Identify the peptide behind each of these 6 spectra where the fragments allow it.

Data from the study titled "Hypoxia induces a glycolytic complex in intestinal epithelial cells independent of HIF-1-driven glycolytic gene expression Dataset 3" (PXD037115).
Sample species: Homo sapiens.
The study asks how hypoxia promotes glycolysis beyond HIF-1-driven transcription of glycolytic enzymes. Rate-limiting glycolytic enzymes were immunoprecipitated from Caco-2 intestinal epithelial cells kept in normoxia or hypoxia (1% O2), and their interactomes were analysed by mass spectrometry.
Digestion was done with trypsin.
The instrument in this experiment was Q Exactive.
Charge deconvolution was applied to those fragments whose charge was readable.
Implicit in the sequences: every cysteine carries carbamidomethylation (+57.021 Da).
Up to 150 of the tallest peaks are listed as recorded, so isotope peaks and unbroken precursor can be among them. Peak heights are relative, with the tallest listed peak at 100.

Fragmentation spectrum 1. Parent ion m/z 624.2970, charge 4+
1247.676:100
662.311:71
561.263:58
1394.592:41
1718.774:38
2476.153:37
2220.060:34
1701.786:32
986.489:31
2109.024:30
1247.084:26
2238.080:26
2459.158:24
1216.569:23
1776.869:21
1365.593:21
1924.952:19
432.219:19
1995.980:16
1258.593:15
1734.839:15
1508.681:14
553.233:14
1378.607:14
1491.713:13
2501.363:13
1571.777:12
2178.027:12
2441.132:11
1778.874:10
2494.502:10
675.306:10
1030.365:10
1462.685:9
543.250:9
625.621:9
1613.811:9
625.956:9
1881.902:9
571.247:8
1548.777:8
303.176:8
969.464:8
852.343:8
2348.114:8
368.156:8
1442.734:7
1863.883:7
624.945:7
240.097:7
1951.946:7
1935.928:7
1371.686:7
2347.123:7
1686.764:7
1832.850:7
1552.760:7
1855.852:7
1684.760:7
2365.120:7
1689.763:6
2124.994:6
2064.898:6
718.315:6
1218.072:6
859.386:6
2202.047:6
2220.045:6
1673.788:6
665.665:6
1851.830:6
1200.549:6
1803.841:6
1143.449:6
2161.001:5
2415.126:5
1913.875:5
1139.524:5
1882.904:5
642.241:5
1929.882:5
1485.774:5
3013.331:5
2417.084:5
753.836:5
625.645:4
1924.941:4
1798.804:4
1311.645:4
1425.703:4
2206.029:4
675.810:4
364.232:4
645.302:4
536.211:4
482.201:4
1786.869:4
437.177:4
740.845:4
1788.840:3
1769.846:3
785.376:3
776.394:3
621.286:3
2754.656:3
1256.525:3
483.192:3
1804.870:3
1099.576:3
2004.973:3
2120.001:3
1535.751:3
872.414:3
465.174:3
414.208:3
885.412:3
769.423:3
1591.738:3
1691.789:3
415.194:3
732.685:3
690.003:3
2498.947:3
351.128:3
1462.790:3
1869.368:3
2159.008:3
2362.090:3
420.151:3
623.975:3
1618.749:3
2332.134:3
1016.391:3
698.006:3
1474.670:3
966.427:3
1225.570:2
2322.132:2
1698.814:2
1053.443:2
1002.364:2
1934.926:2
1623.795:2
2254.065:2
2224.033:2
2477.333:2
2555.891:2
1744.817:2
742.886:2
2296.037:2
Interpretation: no peptide assigned

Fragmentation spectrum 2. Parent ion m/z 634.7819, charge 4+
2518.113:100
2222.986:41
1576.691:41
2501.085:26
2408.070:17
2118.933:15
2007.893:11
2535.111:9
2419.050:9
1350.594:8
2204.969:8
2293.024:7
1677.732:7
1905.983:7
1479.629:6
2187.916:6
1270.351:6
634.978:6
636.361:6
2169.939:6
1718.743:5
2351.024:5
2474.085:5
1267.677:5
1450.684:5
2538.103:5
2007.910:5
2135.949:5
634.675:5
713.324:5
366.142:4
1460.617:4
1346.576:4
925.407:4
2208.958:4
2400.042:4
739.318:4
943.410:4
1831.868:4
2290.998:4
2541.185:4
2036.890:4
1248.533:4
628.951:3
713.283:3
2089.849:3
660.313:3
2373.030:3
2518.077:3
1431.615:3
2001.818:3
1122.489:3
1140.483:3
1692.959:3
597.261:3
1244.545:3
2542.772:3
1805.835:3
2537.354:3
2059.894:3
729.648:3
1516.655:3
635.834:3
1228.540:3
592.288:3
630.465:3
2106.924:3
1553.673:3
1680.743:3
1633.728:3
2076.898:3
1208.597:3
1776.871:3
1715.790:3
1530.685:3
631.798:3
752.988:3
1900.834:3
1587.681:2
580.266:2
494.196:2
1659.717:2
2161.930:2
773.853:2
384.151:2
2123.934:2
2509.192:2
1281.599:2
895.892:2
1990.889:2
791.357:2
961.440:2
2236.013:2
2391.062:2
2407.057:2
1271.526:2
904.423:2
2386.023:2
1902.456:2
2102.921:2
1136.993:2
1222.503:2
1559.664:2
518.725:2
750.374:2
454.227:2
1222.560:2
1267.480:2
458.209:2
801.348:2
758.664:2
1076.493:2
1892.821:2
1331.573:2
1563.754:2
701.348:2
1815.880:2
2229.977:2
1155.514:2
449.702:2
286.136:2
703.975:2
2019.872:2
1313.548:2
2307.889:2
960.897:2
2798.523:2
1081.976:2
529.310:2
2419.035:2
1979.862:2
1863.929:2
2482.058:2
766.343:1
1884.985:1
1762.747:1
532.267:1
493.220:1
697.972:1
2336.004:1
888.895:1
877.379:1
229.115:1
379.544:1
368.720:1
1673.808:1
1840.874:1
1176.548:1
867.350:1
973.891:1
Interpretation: QGGASQSDKTPEELFHPLGADSQV plus a calcium ion in place of two protons (+37.947 Da), site not determined - 90%
Fragment annotation:
| m/z | ion |
|---|---|
| 2222.99 | y(20) |
| 1576.69 | y(14) |
| 2408.07 | y(23) |
| 2118.93 | y(19)-NH3 |
| 2007.89 | y(18) |
| 2419.05 | b(23) |
| 1350.59 | y(12) |
| 2204.97 | y(20)-H2O |
| 1677.73 | y(15) |
| 1479.63 | y(13) |
| 2351.02 | y(22) |
| 2135.95 | y(19) |
| 943.41 | b(10)-NH3 |
| 2291.00 | b(22) |
| 713.28 | b(8)-H2O |
| 1805.84 | y(16) |
| 1659.72 | y(15)-H2O |
| 384.15 | b(5)-NH3 |
| 1990.89 | y(18)-NH3 |
| 2391.06 | y(23)-NH3 |
| 1136.99 | b(22)-H2O++ |
| 1559.66 | y(14)-NH3 |
| 454.23 | int. PLGAD |
| 229.12 | y(2)-NH3 |
| 867.35 | b(16)-NH3++ |

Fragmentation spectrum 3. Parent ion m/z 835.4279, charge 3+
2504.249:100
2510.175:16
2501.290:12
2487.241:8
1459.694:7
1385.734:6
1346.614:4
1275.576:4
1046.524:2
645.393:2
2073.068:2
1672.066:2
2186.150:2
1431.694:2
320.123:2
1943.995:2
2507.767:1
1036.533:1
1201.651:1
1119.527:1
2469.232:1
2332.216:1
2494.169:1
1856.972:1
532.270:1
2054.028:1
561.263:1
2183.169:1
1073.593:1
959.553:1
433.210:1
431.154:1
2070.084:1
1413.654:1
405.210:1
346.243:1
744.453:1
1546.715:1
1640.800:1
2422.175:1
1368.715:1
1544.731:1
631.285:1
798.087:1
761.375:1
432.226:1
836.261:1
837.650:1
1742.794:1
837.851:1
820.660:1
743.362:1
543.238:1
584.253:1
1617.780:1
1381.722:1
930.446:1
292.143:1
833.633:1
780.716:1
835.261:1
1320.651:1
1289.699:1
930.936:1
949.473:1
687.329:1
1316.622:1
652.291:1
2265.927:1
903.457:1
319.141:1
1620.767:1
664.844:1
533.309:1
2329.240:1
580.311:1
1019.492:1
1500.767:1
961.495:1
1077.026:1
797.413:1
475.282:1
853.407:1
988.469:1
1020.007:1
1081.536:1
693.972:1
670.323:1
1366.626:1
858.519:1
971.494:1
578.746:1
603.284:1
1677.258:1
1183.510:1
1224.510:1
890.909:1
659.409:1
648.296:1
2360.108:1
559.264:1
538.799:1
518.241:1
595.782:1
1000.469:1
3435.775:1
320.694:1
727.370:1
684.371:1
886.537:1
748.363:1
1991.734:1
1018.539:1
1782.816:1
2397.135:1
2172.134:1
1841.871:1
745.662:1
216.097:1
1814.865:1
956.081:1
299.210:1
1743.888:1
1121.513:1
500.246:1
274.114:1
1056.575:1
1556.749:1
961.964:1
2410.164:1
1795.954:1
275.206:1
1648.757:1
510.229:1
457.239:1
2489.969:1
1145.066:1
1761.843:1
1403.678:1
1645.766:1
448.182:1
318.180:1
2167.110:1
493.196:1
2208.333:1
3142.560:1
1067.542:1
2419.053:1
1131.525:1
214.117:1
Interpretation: NGFIQSLK[+27.9949]DDPSQSTNVLGEAKK - 15%; or NGFIQSLKDDPSQS[+27.9949]TNVLGEAKK - 5%; or NGFIQSLKDDPS[+27.9949]QSTNVLGEAKK - 5%; or NGFIQS[+27.9949]LKDDPSQSTNVLGEAKK - 5%; or something unlisted - 70%
Fragment annotation (first sequence):
| m/z | ion |
|---|---|
| 2504.25 | precursor |
| 645.39 | y(6) |
| 2073.07 | y(19) |
| 2186.15 | y(20) |
| 959.55 | y(9) |
| 346.24 | y(3) |
| 744.45 | y(7) |
| 432.23 | b(4) |
| 1742.79 | b(16)-H2O |
| 743.36 | b(7)-NH3 |
| 930.45 | b(17)++ |
| 319.14 | b(3) |
| 797.41 | y(22)+++ |
| 475.28 | y(4) |
| 858.52 | y(8) |
| 1841.87 | b(17)-H2O |
| 275.21 | y(2) |

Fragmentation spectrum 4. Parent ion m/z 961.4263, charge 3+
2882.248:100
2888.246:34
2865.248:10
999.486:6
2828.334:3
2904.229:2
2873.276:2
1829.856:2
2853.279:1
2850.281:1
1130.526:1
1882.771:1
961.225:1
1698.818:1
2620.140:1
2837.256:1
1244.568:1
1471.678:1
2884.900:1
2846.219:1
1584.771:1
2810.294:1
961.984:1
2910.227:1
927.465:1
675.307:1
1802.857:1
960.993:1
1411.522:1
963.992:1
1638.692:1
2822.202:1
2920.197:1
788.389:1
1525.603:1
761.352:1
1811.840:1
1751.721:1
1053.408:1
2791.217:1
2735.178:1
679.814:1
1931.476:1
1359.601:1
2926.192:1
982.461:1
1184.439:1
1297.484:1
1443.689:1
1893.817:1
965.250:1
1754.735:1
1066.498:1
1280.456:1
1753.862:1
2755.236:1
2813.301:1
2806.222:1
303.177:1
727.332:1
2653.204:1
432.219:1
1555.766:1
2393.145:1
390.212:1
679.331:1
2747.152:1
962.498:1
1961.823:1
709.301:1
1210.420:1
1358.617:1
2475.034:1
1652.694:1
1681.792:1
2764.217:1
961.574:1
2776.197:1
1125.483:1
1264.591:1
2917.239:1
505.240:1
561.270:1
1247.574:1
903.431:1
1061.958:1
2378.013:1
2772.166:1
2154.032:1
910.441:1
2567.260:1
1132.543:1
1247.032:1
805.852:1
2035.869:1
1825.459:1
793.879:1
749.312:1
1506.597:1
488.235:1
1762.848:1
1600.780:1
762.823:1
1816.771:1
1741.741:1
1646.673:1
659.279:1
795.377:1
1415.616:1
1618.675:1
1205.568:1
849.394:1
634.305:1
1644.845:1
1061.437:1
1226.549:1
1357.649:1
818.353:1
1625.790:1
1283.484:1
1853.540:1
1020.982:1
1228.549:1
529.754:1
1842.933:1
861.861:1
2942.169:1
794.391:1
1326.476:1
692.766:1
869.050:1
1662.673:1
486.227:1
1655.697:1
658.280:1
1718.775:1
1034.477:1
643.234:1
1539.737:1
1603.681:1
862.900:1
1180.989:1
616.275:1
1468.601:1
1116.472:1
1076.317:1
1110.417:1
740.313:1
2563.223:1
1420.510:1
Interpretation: FNKDQQSAFYEILNM[+15.9949]PNLNEEQR, carrying a calcium ion in place of two protons (+37.947 Da) at an undetermined site - 40%; or something unlisted - 60%
Fragment annotation:
| m/z | ion |
|---|---|
| 1698.82 | b(14) |
| 1471.68 | b(12) |
| 1584.77 | b(13) |
| 761.35 | b(6) |
| 2735.18 | y(22) |
| 679.81 | b(11)++ |
| 1359.60 | y(22)-NH3++ |
| 1443.69 | a(12) |
| 1066.50 | b(9) |
| 303.18 | y(2) |
| 727.33 | b(12)-H2O++ |
| 432.22 | y(3) |
| 390.21 | b(3) |
| 1358.62 | b(11) |
| 2475.03 | y(20)-H2O |
| 1681.79 | b(14)-NH3 |
| 1125.48 | y(18)++ |
| 505.24 | b(4) |
| 2378.01 | y(19) |
| 1247.03 | y(20)++ |
| 1816.77 | y(14) |
| 818.35 | y(13)-H2O++ |
| 1180.99 | y(19)-NH3++ |
| 616.28 | b(5)-NH3 |
| 1116.47 | y(18)-H2O++ |

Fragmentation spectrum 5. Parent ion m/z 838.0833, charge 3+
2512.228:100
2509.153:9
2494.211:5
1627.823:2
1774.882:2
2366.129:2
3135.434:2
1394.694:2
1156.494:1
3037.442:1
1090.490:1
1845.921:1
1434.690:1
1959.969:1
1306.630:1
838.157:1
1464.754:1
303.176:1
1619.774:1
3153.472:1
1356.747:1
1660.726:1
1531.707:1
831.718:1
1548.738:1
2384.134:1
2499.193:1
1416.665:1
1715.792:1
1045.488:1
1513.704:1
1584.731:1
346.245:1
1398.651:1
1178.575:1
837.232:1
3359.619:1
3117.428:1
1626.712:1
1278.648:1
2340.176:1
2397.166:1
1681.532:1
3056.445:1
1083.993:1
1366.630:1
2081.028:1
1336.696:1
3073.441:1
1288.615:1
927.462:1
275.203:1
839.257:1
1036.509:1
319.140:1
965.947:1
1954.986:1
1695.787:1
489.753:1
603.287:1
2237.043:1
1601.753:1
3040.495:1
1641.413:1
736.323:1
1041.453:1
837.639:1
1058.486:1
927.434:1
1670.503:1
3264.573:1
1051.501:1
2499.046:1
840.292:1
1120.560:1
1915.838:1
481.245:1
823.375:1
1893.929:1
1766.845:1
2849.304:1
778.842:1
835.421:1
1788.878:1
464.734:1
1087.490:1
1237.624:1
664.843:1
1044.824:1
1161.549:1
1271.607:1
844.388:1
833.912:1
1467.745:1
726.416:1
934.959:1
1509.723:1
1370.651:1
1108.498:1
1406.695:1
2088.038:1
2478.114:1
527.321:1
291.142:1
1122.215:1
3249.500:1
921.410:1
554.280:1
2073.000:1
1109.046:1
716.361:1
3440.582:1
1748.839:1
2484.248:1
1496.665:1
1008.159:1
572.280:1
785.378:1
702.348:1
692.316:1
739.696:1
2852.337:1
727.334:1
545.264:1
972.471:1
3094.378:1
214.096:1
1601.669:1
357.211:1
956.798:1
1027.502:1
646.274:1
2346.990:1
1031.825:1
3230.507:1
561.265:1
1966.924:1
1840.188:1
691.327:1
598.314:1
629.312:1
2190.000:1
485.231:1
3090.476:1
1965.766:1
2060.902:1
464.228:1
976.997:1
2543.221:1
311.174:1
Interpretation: NGFIQSLKDDPSQSANLLAEAKK and a calcium ion in place of two protons (+37.947 Da), position not fixed by the fragments - 25%; or something unlisted - 75%
Fragment annotation:
| m/z | ion |
|---|---|
| 2512.23 | precursor |
| 2366.13 | b(22) |
| 1156.49 | b(10) |
| 1356.75 | y(13) |
| 346.25 | y(3) |
| 1626.71 | b(15) |
| 1083.99 | b(20)++ |
| 2081.03 | y(19) |
| 275.20 | y(2) |
| 319.14 | b(3) |
| 1041.45 | b(9) |
| 927.43 | b(17)++ |
| 291.14 | a(3) |
| 1966.92 | b(18) |
| 629.31 | b(6)-H2O |
| 977.00 | y(18)++ |

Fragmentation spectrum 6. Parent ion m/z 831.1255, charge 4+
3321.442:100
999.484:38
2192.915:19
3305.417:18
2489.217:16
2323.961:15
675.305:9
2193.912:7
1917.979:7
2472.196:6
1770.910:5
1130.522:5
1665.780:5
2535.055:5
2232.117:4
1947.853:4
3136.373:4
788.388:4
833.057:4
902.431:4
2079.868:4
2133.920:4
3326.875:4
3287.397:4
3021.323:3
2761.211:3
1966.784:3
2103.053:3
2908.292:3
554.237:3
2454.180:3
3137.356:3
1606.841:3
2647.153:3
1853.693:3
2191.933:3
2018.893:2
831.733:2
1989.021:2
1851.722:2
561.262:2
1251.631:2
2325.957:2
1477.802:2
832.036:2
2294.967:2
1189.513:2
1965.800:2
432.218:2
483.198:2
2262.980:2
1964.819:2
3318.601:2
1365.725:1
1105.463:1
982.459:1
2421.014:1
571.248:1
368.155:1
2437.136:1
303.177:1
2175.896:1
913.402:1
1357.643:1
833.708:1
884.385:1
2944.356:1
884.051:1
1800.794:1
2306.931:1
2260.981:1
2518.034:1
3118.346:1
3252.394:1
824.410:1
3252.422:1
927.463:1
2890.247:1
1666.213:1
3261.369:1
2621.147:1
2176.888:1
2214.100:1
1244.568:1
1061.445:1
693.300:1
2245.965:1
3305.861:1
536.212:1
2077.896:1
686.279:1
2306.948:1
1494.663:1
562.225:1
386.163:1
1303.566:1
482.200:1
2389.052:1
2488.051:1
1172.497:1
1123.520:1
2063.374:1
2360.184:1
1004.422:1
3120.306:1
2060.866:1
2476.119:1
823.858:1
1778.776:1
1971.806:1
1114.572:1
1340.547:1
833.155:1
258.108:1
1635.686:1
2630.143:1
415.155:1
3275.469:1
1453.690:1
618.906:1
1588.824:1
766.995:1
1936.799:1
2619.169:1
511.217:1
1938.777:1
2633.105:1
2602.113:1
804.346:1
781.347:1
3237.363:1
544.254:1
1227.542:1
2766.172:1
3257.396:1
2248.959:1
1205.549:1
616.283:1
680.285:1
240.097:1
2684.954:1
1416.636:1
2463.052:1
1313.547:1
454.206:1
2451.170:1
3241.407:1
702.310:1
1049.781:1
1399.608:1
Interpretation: ADNNFNKEQQNAFYEILNMPNLNEEQR with a potassium ion in place of a proton (+37.956 Da) (unlocalised) - 90%
Fragment annotation:
| m/z | ion |
|---|---|
| 3321.44 | precursor |
| 999.48 | y(8) |
| 675.31 | y(5) |
| 1130.52 | y(9) |
| 1947.85 | y(15) |
| 788.39 | y(6) |
| 902.43 | y(7) |
| 3021.32 | y(24) |
| 2761.21 | b(23) |
| 2647.15 | b(22) |
| 2191.93 | b(18) |
| 2018.89 | y(16) |
| 1851.72 | b(15) |
| 561.26 | y(4) |
| 1189.51 | b(10) |
| 432.22 | y(3) |
| 1964.82 | b(16) |
| 982.46 | y(8)-NH3 |
| 368.16 | int. EQQ-H2O |
| 303.18 | y(2) |
| 1357.64 | y(11) |
| 1800.79 | y(14) |
| 2260.98 | y(18) |
| 3118.35 | y(25)-NH3 |
| 2890.25 | b(24) |
| 1244.57 | y(10) |
| 1061.45 | b(9) |
| 2077.90 | b(17) |
| 562.23 | b(5) |
| 386.16 | int. EQQ |
| 1303.57 | b(11) |
| 2389.05 | y(19) |
| 1172.50 | b(10)-NH3 |
| 2060.87 | b(17)-NH3 |
| 2630.14 | b(22)-NH3 |
| 415.16 | b(4) |
| 1453.69 | y(12)-NH3 |
| 2619.17 | a(22) |
| 1227.54 | y(10)-NH3 |